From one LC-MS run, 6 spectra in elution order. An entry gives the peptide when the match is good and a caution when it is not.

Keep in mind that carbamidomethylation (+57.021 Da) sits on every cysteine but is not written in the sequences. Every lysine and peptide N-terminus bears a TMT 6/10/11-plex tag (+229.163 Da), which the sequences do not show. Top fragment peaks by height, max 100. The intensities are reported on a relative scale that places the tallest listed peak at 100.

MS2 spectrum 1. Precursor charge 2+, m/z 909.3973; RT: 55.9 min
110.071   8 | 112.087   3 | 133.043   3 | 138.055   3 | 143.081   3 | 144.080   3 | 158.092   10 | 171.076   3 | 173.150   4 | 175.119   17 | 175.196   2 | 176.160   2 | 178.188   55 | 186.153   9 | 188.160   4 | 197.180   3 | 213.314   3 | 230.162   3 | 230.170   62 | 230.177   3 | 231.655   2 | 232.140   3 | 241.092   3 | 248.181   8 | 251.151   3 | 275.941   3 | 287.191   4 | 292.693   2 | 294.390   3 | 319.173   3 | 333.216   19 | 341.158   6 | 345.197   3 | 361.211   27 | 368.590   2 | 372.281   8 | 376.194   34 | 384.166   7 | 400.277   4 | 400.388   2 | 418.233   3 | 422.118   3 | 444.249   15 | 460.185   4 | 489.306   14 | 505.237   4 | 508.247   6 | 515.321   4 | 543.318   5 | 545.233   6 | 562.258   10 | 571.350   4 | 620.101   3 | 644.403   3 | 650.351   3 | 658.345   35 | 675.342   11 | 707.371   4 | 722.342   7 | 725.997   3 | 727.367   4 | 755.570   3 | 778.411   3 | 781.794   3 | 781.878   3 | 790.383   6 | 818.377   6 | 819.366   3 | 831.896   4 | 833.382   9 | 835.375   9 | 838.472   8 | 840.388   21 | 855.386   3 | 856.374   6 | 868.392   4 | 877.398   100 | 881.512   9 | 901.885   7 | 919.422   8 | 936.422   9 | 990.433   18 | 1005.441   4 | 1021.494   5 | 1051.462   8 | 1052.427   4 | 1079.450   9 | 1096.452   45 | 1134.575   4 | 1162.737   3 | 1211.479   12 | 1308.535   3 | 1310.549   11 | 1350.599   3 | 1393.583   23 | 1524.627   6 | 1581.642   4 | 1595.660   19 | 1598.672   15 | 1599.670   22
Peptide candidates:
1) MM[Oxidation]VDCTCLGEGSGR: 98%
Calculated monoisotopic mass: 1816.7779 Da; Residues the ladder does not order: none
Fragment ions: immonium R-NH3 (112.087) | immonium C(cam) (133.043) | y1-NH3+ (158.092) | y1+ (175.119) | tag ion (230.170) | y2+ (232.140) | y3+ (319.173) | a1+ (333.216) | b1+ (361.211) | y4+ (376.194) | internal CTC (422.118) | b2-CH4SO+ (444.249) | internal CLGE (460.185) | y5+ (505.237) | b2+ (508.247) | b3-CH4SO+ (543.318) | y6-NH3+ (545.233) | y6+ (562.258) | b4-CH4SO+ (658.345) | y7+ (675.342) | b4+ (722.342) | b5-CH4SO+ (818.377) | y8+ (835.375) | precursor-CH4SO++ (877.398) | b6-CH4SO+ (919.422) | y9+ (936.422) | b7-CH4SO+ (1079.450) | y10+ (1096.452) | y11+ (1211.479) | y12+ (1310.549) | y13-CH4SO+ (1393.583)

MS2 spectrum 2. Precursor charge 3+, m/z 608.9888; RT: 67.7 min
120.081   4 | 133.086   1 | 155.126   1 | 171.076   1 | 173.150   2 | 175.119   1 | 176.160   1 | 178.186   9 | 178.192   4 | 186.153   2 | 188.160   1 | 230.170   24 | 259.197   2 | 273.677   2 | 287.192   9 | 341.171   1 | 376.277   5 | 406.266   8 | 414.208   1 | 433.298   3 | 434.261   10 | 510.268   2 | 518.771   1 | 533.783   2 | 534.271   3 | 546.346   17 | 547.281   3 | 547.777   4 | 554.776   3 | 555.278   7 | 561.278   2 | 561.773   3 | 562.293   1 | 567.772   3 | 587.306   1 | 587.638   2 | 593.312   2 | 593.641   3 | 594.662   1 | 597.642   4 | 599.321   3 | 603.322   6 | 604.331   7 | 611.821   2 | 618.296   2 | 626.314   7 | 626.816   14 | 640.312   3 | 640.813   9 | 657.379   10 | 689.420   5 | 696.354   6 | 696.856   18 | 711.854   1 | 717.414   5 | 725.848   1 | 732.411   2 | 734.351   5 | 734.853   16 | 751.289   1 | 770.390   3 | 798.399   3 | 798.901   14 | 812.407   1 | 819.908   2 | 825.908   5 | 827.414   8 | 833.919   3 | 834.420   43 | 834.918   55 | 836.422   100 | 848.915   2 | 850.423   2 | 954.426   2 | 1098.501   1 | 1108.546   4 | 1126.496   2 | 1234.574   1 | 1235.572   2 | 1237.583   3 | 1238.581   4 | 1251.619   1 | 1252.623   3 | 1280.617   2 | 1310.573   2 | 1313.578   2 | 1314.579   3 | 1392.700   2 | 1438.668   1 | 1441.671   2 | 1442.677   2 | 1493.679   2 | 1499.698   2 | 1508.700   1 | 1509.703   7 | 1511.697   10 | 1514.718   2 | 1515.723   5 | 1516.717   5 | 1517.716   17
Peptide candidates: none found

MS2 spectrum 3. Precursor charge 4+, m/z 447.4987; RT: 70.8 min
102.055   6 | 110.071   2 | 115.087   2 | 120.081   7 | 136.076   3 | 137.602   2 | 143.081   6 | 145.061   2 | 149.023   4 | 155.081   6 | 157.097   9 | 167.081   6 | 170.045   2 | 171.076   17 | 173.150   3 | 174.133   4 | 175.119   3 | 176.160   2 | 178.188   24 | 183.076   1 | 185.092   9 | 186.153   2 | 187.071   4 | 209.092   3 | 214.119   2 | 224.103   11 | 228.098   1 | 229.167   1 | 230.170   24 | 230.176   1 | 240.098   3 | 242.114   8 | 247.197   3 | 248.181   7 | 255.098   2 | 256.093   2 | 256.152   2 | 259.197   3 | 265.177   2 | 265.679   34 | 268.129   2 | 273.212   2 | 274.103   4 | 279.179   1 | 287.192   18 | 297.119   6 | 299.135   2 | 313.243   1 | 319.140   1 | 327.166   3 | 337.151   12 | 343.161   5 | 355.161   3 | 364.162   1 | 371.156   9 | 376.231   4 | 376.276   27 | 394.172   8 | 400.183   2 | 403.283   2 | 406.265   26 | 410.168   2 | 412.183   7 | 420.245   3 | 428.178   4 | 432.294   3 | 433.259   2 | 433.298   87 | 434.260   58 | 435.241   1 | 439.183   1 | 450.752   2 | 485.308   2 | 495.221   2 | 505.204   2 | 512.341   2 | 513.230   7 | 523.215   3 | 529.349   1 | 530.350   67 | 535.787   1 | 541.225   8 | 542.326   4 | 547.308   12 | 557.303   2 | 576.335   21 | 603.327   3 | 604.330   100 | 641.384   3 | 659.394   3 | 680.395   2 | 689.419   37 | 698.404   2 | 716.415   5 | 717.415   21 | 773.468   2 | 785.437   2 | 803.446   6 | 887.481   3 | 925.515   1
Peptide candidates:
1) GFP[Oxidation]GLP[Oxidation]GPSGEPGK: 75%
Fragment ions: immonium E (102.055) | immonium F (120.081) | internal P[Oxidation]G-CO (143.081) | internal SG (145.061) | internal GP (155.081) | internal PS-CO (157.097) | internal PS-H2O (167.081) | internal P[Oxidation]G (171.076) | internal PS (185.092) | internal GE (187.071) | internal GPS-H2O (224.103) | tag ion (230.170) | internal GPS (242.114) | internal SGE-H2O (256.093) | a1+ (259.197) | y3++ (265.679) | internal P[Oxidation]GP (268.129) | internal SGE (274.103) | b1+ (287.192) | internal GPSG (299.135) | internal P[Oxidation]GPS (355.161) | internal PSGE (371.156) | y1+ (376.276) | a2+ (406.265) | internal P[Oxidation]GPSG (412.183) | y2+ (433.298) | b2+ (434.260) | y7++ (450.752) | y3-H2O+ (512.341) | y3+ (530.350) | y9++ (535.787) | internal P[Oxidation]GPSGE (541.225) | b3+ (547.308) | a4+ (576.335) | b4+ (604.330) | y4-H2O+ (641.384) | y4+ (659.394) | a5+ (689.419) | y5-H2O+ (698.404) | y5+ (716.415) | b5+ (717.415) | y6-H2O+ (785.437) | y6+ (803.446) | b7+ (887.481)

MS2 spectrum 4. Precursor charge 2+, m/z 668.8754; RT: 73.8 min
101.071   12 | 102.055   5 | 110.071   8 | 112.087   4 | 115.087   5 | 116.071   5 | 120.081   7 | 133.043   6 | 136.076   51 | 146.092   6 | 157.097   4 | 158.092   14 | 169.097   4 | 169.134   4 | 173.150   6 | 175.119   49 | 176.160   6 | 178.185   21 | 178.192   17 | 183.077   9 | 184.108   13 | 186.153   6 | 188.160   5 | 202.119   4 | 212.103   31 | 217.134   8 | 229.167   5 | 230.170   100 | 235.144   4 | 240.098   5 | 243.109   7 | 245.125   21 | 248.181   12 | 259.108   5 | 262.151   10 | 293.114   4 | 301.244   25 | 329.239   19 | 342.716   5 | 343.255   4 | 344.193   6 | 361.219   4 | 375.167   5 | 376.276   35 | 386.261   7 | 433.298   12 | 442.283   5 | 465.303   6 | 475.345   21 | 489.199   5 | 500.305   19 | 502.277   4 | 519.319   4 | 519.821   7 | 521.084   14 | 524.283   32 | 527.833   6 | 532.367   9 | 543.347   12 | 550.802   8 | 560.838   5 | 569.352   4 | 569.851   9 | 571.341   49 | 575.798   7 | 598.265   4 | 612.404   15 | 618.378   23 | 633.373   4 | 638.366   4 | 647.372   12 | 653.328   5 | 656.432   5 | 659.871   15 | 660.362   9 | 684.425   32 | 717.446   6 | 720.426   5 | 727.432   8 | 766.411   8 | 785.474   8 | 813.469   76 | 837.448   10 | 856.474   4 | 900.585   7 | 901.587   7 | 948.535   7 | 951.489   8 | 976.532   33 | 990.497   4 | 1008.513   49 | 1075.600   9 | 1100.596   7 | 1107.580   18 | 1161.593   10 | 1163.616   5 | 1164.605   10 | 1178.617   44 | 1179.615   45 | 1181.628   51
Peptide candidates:
1) VGNALEYVSR: 99%
Calculated monoisotopic mass: 1335.7350 Da; Residues the ladder does not order: none
Fragment ions: immonium E (102.055) | immonium R-NH3 (112.087) | immonium Y (136.076) | y1-NH3+ (158.092) | y1+ (175.119) | tag ion (230.170) | internal GNA (243.109) | y2-NH3+ (245.125) | y2+ (262.151) | internal EY (293.114) | a1+ (301.244) | b1+ (329.239) | y3-NH3+ (344.193) | y3+ (361.219) | b2+ (386.261) | b3+ (500.305) | y4+ (524.283) | a4+ (543.347) | b4+ (571.341) | y5+ (653.328) | a5+ (656.432) | precursor-H2O++ (659.871) | precursor-NH3++ (660.362) | b5+ (684.425) | y6+ (766.411) | a6+ (785.474) | b6+ (813.469) | y7+ (837.448) | a7+ (948.535) | y8+ (951.489) | b7+ (976.532) | y9-H2O+ (990.497) | y9+ (1008.513) | b8+ (1075.600)

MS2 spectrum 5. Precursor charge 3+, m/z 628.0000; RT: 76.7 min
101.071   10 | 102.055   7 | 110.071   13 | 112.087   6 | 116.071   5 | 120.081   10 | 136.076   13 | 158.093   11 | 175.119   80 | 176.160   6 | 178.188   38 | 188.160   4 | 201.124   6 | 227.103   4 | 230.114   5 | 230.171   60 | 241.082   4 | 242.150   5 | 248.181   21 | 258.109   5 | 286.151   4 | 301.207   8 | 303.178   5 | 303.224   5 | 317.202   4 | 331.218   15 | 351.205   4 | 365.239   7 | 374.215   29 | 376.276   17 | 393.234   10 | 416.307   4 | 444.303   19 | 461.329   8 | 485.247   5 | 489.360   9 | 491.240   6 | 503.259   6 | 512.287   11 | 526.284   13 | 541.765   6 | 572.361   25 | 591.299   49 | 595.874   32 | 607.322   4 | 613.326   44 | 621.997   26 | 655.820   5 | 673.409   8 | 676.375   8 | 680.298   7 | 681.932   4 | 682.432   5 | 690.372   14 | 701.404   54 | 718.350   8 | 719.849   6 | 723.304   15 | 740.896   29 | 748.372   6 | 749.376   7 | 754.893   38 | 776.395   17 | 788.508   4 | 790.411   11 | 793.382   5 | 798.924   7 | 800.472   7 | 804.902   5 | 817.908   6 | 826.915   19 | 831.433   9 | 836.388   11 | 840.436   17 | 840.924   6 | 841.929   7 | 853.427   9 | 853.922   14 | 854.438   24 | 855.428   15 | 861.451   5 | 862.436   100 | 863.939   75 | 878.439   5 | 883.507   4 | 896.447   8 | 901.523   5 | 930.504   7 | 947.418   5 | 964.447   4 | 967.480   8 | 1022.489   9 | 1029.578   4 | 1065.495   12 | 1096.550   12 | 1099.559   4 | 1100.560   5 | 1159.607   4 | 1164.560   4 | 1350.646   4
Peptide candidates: no reliable match

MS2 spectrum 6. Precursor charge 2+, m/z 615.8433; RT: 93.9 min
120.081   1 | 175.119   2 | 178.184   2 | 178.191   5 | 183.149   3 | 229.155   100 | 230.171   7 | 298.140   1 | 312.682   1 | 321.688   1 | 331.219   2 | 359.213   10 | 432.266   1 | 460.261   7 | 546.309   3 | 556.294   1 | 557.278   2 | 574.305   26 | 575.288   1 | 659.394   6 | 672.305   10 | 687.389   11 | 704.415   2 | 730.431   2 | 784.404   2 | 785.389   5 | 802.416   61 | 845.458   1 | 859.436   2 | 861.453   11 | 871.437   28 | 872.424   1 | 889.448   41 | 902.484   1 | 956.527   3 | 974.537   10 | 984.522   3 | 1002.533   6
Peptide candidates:
1) ETNLDSLPL: 99%
Calculated monoisotopic mass: 1229.6706 Da; Residues the ladder does not order: P8-L9
Fragment ions: y2+ (229.155) | tag ion (230.171) | a1+ (331.219) | b1+ (359.213) | a2+ (432.266) | b2+ (460.261) | a3+ (546.309) | b3-H2O+ (556.294) | b3-NH3+ (557.278) | b3+ (574.305) | a4+ (659.394) | b4+ (687.389) | b5-H2O+ (784.404) | b5-NH3+ (785.389) | b5+ (802.416) | a6+ (861.453) | b6-H2O+ (871.437) | b6-NH3+ (872.424) | b6+ (889.448) | a7+ (974.537) | b7-H2O+ (984.522) | b7+ (1002.533)

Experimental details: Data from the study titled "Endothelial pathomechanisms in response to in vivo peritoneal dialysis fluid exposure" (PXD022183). Source species: Homo sapiens. The study examines how exposure to conventional glucose-based peritoneal dialysis fluid changes the proteome of peritoneal vascular endothelium. Omental arterioles were micro-dissected from biopsies of children on peritoneal dialysis and of age-matched controls with normal renal function, then compared by TMT multiplexed proteomics; a parallel in vitro endothelial cell model tested dialysis fluid with and without alanyl-glutamine. Digest: trypsin. Measured on Q Exactive (HCD).